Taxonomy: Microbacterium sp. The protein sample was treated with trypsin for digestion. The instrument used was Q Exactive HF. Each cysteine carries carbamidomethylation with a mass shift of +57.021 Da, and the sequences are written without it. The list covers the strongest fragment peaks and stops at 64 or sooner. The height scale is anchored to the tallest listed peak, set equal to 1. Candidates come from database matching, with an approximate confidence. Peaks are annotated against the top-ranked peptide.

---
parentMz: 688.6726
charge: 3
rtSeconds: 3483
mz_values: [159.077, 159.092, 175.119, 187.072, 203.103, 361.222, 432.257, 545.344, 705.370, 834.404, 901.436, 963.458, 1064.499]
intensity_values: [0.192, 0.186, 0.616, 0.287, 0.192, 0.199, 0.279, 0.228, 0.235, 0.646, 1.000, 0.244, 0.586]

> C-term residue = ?
Arginine (R).

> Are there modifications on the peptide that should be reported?
No, there is none to report.

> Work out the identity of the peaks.
175.12,y1
361.22,y3
432.26,y4
545.34,y5
705.37,y6
834.40,y7
963.46,y8
1064.50,y9
901.44,b9
159.08,int(TG)
187.07,int(GE)

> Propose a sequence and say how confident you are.
DRLTGTAGEVTEECLASVR
Match confidence: almost certain